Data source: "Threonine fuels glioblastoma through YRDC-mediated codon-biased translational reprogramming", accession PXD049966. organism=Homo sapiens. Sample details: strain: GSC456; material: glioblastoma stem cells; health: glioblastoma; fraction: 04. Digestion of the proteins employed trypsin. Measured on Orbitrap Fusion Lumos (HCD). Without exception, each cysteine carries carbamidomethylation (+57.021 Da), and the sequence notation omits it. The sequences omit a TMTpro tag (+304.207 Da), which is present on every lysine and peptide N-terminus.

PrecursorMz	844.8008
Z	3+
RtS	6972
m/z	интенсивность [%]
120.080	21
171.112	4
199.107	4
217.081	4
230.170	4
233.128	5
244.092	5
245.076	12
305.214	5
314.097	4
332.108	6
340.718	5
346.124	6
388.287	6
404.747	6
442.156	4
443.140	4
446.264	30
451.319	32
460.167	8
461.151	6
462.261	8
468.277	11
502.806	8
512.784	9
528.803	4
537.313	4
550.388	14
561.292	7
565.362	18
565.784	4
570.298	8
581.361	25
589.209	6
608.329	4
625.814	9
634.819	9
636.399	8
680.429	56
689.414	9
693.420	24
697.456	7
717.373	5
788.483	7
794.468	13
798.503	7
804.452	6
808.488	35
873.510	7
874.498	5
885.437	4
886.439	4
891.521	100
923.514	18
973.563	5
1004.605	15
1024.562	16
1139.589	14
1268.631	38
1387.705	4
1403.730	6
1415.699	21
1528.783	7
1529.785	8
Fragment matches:
- 451.319: y1 +K
- 565.362: y2 +N
- 636.399: y3 +A
- 693.420: y4 +G
- 794.468: y5 +T
- 891.521: y6 +P
- 446.264: y6²⁺
- 1004.605: y7 +L
- 502.806: y7²⁺
- 468.277: b1 +Y
- 581.361: b2 +L
- 680.429: b3 +V
- 808.488: b4 +Q
- 923.514: b5 +D
- 1024.562: b6 +T
- 1139.589: b7 +D
- 1268.631: b8 +E
- 1415.699: b9 +F
- 1528.783: b10 +I
- 873.510: y6-H2O
- 874.498: y6-NH3
- 1387.705: a9
- 171.112: internal-PT-CO
- 199.107: internal-PT
- 217.081: internal-DT
- 244.092: internal-QD
- 245.076: internal-DE
- 314.097: internal-DTD-H2O
- 332.108: internal-DTD
- 346.124: internal-TDE
- 460.167: internal-QDTD
- 461.151: internal-DTDE
- 120.080: immonium F
- 305.214: cleaved tag
- 1529.785: b10 isotope
Potential peptides:
  YLVQDTDEFILPTGANK (prob. 99%)
Calculated mass: 2531.3769 Da | Mass error: +1.5 ppm | Intensity explained: 77% | Bonds covered: 16 of 16 | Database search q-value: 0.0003 | Observed mass: 2531.381 Da | Order not fixed by the main ion series: none